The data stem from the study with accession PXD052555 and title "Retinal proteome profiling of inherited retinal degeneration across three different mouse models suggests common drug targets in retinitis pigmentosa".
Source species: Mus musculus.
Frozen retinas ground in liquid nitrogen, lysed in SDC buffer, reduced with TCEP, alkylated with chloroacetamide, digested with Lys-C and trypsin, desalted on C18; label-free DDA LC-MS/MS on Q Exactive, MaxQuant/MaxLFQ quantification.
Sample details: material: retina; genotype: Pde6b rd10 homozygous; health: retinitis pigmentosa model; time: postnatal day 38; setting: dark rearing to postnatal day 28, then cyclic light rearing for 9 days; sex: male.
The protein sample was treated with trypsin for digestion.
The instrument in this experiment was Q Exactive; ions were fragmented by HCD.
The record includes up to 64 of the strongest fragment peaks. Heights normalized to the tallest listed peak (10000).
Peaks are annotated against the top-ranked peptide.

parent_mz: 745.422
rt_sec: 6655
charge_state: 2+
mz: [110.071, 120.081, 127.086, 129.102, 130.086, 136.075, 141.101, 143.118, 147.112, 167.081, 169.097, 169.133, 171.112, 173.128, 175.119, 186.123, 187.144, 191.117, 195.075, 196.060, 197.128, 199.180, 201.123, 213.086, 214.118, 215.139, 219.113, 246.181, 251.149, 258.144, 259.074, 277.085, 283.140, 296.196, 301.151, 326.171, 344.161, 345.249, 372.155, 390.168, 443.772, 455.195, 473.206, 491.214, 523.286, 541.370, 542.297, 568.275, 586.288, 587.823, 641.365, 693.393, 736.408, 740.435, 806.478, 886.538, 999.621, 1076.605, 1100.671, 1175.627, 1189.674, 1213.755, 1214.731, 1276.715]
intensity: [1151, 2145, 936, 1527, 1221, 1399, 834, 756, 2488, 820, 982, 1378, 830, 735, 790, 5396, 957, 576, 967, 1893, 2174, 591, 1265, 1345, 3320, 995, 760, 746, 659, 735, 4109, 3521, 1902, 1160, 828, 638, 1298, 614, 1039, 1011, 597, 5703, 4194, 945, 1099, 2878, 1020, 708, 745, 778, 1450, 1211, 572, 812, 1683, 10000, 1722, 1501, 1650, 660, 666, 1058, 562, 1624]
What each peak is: {"y1+": 147.112, "y5+": 523.286, "y7+": 693.393, "y8+": 806.478, "y11+": 1076.605, "y12+": 1189.674, "y13+": 1276.715, "b2+": 214.118, "b3+": 301.151, "y1-H2O+": 129.102, "y1-NH3+": 130.086, "y2-NH3+": 201.123, "b3-H2O+": 283.140, "b6-NH3+": 568.275, "a2+": 186.123, "precursor-H2O++": 736.408, "internal SLG": 258.144, "immonium Y": 136.075}
Best match: NVSLGNVLAVAYAAK (confidence 98%)
Explained intensity: 29% | Observed mass: 1488.829 Da | Residues the ladder does not order: N1-V2, G5-V7, A9-V10, A11-A14
Apparently also in the isolation window: EM(ox)LTLPTFPVVVK, charge 2, m/z 745.42; its peaks: y2+ 246.181, b2+ 277.085, y3+ 345.249, b3+ 390.168, b4+ 491.214, y5+ 541.370, y8+ 886.538, y9+ 999.621, y10+ 1100.671, y11+ 1213.755